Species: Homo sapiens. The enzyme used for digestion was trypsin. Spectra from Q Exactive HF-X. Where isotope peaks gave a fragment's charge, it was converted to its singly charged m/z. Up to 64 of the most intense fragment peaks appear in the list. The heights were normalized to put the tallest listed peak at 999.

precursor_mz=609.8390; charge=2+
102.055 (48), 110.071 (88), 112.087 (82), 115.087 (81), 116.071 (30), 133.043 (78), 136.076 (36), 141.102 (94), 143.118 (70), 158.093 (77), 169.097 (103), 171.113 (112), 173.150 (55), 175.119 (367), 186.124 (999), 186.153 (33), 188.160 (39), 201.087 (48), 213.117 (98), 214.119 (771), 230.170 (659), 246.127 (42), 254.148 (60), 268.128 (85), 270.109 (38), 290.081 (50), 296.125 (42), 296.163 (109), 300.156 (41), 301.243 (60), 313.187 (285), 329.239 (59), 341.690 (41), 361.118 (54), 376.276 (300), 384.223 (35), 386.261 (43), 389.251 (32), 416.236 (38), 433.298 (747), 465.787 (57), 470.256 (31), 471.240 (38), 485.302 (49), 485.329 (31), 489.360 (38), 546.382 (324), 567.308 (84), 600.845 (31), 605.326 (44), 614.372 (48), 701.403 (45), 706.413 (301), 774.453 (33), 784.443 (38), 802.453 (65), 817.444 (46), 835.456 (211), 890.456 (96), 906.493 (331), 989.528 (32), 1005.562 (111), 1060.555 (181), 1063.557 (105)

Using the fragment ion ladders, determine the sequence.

The precursor is at m/z 609.8390, its charge is 2+, and its neutral mass is 1217.663 Da.

From the C-terminus, the y series, with water plus one proton (19.018) as its origin:
y1 376.276: +357.258 = K(+229.16)
y2 433.298: +57.022 = G
y3 546.382: +113.084 = L/I
y4 706.413: +160.031 = C(+57.02)
y5 835.456: +129.043 = E
y6 906.493: +71.037 = A
y7 1005.562: +99.069 = V
Step from the last y ion to MH+: 213.11 = possibly G + R, or N + V

Here is the b series, read from the N-terminus and starting from a proton (1.007):
b2 214.119: +213.112 = possibly G + R, or N + V
b3 313.187: +99.068 = V
b4 384.223: +71.036 = A

Putting the steps together: <gap 213.112>VAEC(+57.02)LGK(+229.16). This is not a full sequence. Mass does not tell L from I, so L stands for either.

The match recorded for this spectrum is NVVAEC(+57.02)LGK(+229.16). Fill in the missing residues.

The gap of 213.112 is NV, calculated 213.111.
Whole peptide: calculated 1217.664 Da, measured 1217.663.

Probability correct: 99%
Assignments: 376.276 (y1 +K(+229.16)) | 433.298 (y2 +G) | 546.382 (y3 +L) | 706.413 (y4 +C(+57.02)) | 835.456 (y5 +E) | 906.493 (y6 +A) | 1005.562 (y7 +V) | 214.119 (b2 +NV) | 313.187 (b3 +V) | 384.223 (b4 +A) | 817.444 (y5-H2O) | 296.163 (b3-NH3) | 186.124 (a2) | 143.118 (internal VA-CO) | 171.113 (internal VA) | 201.087 (internal AE) | 290.081 (internal EC(+57.02)) | 300.156 (internal VAE) | 361.118 (internal AEC(+57.02)) | 102.055 (imm(E)) | 133.043 (imm(C(cam))) | 230.170 (tag ion)